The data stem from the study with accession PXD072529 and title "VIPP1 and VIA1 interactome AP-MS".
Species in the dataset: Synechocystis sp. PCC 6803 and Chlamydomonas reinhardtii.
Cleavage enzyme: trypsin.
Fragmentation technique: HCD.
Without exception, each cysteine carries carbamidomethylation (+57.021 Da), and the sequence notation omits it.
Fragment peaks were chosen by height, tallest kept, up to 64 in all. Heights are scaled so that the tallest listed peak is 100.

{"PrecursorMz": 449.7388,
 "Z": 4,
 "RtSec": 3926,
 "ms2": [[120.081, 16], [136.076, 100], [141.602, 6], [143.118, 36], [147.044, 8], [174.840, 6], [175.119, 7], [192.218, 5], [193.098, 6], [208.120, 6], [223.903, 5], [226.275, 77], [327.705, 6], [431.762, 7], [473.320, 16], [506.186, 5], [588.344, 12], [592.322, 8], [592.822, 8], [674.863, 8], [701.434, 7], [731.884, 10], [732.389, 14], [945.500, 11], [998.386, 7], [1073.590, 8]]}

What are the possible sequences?
YGINFQKDELDGLKR
Reliability: confident
Alternatives: -

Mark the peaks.
120.081: F immonium
136.076: Y immonium
175.119: y_1
193.098: a_2
473.320: y_4
588.344: y_5
592.322: y_10-H2O 2+
592.822: y_10-NH3 2+
674.863: y_11 2+
701.434: y_6
731.884: y_12 2+
732.389: y_12 2+ isotope
945.500: y_8
1073.590: y_9

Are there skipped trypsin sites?
The count is 2, after K7 and K14.